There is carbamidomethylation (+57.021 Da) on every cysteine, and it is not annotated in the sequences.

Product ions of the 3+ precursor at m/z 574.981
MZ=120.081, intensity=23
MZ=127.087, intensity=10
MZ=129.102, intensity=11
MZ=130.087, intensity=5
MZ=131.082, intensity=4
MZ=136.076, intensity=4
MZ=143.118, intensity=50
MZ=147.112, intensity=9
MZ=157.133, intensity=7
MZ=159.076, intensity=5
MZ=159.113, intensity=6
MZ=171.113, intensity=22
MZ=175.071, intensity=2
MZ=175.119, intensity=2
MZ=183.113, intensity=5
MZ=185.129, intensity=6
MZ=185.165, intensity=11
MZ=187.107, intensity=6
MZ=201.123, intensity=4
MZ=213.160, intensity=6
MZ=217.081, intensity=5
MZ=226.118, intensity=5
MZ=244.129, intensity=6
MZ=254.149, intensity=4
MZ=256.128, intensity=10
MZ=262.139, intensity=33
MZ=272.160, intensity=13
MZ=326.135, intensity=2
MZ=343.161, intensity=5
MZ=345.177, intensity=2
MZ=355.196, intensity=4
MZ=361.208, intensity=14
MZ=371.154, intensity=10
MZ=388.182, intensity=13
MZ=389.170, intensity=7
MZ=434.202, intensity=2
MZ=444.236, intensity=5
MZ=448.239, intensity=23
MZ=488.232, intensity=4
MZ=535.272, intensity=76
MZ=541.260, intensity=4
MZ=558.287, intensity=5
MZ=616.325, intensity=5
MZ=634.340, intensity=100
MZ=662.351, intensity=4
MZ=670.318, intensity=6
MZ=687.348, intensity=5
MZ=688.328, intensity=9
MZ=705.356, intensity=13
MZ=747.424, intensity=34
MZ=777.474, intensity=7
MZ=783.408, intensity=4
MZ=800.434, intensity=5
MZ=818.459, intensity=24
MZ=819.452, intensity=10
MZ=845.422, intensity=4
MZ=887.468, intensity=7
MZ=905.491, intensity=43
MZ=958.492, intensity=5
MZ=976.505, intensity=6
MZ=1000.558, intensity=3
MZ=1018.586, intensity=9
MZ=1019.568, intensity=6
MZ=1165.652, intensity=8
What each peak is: {"imm F": 120.081, "y(1)-H2O": 129.102, "y(1)-NH3": 130.087, "internal SA-CO": 131.082, "a(2)": 143.118, "y(1)": 147.112, "internal AI-CO": 157.133, "internal SA": 159.076, "internal VS-CO": 159.113, "b(2)": 171.113, "internal SS": 175.071, "internal VT-H2O": 183.113, "internal AI": 185.129, "internal IV-CO": 185.165, "internal VS": 187.107, "internal VT": 201.123, "internal IV": 213.160, "internal TD": 217.081, "y(2)-H2O": 244.129, "b(3)-H2O": 254.149, "y(2)": 262.139, "b(3)": 272.160, "y(3)": 361.208, "internal TDK(carb)": 388.182, "internal DK(carb)F": 434.202, "b(8)-H2O++": 444.236, "y(4)": 448.239, "y(5)": 535.272, "b(5)-NH3": 541.260, "b(5)": 558.287, "y(6)-H2O": 616.325, "y(6)": 634.340, "b(6)-H2O": 687.348, "b(6)-NH3": 688.328, "b(6)": 705.356, "y(7)": 747.424, "b(7)-H2O": 800.434, "y(8)": 818.459, "b(8)-H2O": 887.468, "y(9)": 905.491, "b(9)-H2O": 958.492, "b(9)": 976.505, "y(10)-H2O": 1000.558, "y(10)": 1018.586, "y(11)": 1165.652}
Rank 1: AVTDK(carb)FLSAIVSSVDK
Est. probability: 60%
Also possible: (carb)-AVTDKFLSAIVSSVDK - 40%
Too few site-determining ions to place the modification firmly.
Taxon: Homo sapiens; Neutral mass: 1721.921 Da

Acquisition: The specimen is from Homo sapiens. Experimental condition: strain: LoVo. The peptides result from digestion with trypsin. Fragmentation mode: HCD.